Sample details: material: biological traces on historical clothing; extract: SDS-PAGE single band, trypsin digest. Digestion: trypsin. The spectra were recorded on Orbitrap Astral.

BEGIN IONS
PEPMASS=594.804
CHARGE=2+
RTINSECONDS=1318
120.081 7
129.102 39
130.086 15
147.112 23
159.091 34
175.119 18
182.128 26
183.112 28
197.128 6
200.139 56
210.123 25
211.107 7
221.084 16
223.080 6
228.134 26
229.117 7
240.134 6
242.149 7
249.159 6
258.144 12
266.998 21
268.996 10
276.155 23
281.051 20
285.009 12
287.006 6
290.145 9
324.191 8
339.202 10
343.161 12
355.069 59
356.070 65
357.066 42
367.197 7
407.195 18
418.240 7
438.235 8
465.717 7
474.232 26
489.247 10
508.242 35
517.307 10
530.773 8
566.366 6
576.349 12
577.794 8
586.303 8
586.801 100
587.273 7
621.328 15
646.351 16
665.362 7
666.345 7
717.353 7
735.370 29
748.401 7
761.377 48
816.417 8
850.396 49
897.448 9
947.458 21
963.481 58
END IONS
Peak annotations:
175.119  y1 +R
290.145  y2 +D
418.240  y3 +K
517.307  y4 +V
646.351  y5 +E
761.377  y6 +D
947.458  y7 +W
474.232  y7^2
530.773  y8^2 +L
242.149  b3 +AGL
465.717  y7-17^2
159.091  immonium W
Sequences that fit:
#1 AGLWDEVKDR: very strong
Elemental formula: C52H81N15O17
Cleavages seen: 8 of 9
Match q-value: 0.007
Order not shown by the fragments: A1-G2